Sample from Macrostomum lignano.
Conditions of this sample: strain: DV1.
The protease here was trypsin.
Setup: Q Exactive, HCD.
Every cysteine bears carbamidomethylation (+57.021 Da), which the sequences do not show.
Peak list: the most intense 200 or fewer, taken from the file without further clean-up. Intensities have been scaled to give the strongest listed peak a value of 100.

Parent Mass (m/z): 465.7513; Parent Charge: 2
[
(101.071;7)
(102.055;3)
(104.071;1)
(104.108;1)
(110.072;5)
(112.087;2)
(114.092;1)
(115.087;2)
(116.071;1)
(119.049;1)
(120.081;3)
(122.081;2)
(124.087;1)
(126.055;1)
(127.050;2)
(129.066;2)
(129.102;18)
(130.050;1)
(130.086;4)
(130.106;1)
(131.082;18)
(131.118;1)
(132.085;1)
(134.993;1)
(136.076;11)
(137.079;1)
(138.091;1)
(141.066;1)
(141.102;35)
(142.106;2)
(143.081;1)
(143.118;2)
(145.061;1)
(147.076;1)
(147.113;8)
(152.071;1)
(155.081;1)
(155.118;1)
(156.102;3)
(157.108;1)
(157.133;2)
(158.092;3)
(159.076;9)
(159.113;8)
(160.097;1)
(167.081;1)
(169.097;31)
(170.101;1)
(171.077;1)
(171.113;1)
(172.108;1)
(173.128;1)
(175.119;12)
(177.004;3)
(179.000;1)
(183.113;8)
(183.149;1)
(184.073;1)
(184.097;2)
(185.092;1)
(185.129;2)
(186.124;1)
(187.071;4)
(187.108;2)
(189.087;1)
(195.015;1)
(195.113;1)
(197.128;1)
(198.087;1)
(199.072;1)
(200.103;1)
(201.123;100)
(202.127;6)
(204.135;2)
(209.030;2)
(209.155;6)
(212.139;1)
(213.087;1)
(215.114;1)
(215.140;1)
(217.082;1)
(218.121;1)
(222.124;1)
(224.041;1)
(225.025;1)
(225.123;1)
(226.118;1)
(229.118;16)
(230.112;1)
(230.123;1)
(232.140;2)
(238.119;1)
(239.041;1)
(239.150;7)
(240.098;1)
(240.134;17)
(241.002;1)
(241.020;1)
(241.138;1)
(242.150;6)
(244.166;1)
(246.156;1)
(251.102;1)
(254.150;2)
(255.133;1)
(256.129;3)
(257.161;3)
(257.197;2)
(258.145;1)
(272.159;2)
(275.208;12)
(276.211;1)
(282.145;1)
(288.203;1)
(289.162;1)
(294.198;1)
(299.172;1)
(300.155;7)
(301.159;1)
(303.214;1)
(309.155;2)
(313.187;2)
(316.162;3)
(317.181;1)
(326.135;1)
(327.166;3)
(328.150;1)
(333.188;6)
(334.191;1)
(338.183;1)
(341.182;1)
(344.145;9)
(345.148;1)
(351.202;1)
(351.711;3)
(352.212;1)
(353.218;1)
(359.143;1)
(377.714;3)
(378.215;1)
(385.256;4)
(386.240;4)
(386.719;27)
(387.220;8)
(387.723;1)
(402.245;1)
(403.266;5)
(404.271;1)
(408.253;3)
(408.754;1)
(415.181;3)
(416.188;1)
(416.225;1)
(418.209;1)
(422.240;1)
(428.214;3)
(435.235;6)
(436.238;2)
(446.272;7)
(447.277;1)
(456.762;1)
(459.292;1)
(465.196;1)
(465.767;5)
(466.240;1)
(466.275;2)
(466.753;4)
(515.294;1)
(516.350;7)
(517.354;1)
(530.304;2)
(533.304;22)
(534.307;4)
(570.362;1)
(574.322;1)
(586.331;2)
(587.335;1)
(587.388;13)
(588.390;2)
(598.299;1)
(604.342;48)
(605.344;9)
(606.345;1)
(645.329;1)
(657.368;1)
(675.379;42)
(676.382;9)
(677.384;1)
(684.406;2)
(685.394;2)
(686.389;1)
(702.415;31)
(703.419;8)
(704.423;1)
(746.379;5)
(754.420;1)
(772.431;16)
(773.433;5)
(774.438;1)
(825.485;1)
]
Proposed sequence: SAPAASLTGR, fairly high, 90%
Modified residues: none; Formula: C38H67N13O14; Monoisotopic mass: 929.4930 Da; Matched intensity: 36%; Bonds covered: 9 of 9; Precursor neutral mass: 929.488 Da; Order not shown by the fragments: none
Annotation:
112.09	imm. R-NH3
131.08	a2
132.09	a2 isotope
141.07	b2-H2O
157.11	y1-H2O
158.09	y1-NH3
159.08	b2
175.12	y1
215.11	y2-NH3
230.11	internal AAS
232.14	y2
238.12	b3-H2O
240.13	internal APA
241.14	internal APA isotope
254.15	internal ASL-H2O
256.13	b3
272.16	internal ASL
299.17	a4
309.16	b4-H2O
316.16	y3-NH3
327.17	b4
333.19	y3
334.19	y3 isotope
377.71	y8-H2O²⁺
378.22	y8-H2O²⁺ isotope
386.72	y8²⁺
387.22	y8²⁺ isotope
387.72	y8²⁺ 2nd isotope
422.24	y9²⁺
446.27	y4
447.28	y4 isotope
515.29	y5-H2O
533.30	y5
534.31	y5 isotope
586.33	y6-H2O
587.34	y6-H2O isotope
604.34	y6
605.34	y6 isotope
606.35	y6 2nd isotope
657.37	y7-H2O
675.38	y7
676.38	y7 isotope
677.38	y7 2nd isotope
754.42	y8-H2O
772.43	y8
773.43	y8 isotope
774.44	y8 2nd isotope